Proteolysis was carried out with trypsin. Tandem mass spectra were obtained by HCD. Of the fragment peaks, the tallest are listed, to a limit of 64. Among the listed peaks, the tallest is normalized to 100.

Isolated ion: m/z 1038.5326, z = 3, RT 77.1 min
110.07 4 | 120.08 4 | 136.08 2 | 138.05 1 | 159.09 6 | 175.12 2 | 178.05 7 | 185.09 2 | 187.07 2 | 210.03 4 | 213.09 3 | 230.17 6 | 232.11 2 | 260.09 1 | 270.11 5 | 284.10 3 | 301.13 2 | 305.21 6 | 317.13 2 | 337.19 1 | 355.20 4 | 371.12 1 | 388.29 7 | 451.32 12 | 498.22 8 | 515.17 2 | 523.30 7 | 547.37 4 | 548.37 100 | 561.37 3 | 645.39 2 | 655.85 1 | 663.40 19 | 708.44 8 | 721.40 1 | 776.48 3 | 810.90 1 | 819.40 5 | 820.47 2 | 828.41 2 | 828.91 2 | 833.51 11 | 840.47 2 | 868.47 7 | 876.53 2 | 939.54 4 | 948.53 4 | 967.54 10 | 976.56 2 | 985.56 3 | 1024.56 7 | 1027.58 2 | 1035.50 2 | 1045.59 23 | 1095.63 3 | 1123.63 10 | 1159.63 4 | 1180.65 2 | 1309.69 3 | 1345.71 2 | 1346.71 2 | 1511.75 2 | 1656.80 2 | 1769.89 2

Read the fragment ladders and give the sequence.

Precursor at m/z 1038.5326 and 3+, hence neutral mass 3112.576 Da.

y ladder (C-terminus first), start = water + proton (19.018):
y1 451.32: +432.30 = K(+304.21)
y2 548.37: +97.05 = P
y3 663.40: +115.03 = D
y4 776.48: +113.08 = L/I
y5 833.51: +57.03 = G
y6 948.53: +115.02 = D
y7 1045.59: +97.06 = P
y8 1159.63: +114.04 = N
y9 1345.71: +186.08 = W
From the last y ion up to MH+: 1767.87 = residues left unassigned

Stepping through the b ions from the N-terminus, beginning from a proton (1.007):
b(n) 708.44: +707.43 = residues left unassigned
b(n) 868.47: +160.03 = C(+57.02)
b(n) 967.54: +99.07 = V
b(n) 1024.56: +57.02 = G
b(n) 1123.63: +99.07 = V
b(n) 1180.65: +57.02 = G
b(n) 1309.69: +129.04 = E
b(n) 1511.75: +202.06 = perhaps A + M, or D + S (order unknown)

Between the cleavages of b 1511.75 and y 1345.71, by the precursor mass: 257.13 = perhaps A + W, or R + T (order unknown)

Putting the steps together: [707.43 Da]C(cam)VGVGE[202.06 Da][257.13 Da]WNPDGLDPK(tmtpro). This is not a full sequence. Each L may be isoleucine.

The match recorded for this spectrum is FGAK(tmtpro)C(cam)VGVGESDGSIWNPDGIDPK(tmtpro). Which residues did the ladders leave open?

The gap of 707.43 is FGAK(tmtpro), calculated 707.429.
The gap of 202.06 is SD, calculated 202.059.
The gap of 257.13 is GSI, calculated 257.138.
Total: 3112.578 Da calculated, 3112.576 Da from the precursor.

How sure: 99%
Peak assignments: 451.32 = y1, 548.37 = y2, 663.40 = y3, 776.48 = y4, 833.51 = y5, 948.53 = y6, 1045.59 = y7, 523.30 = y7++, 1159.63 = y8, 1345.71 = y9, 708.44 = b4, 868.47 = b5, 967.54 = b6, 1024.56 = b7, 1123.63 = b8, 1180.65 = b9, 1309.69 = b10, 1511.75 = b12, 828.41 = b14++, 645.39 = y3-H2O, 1027.58 = y7-H2O, 819.40 = b14-H2O++, 840.47 = a5, 939.54 = a6, 1095.63 = a8, 185.09 = int PD-CO, 187.07 = int GE, 213.09 = int PD, 260.09 = int SDG, 270.11 = int PDG, 301.13 = int WN, 317.13 = int C(cam)VG, 498.22 = int PDGID, 561.37 = int GAK(tmtpro), 721.40 = int GAK(tmtpro)C(cam), 120.08 = immonium F, 159.09 = immonium W, 305.21 = whole tag, 828.91 = b14++ isotope, 1346.71 = y9 isotope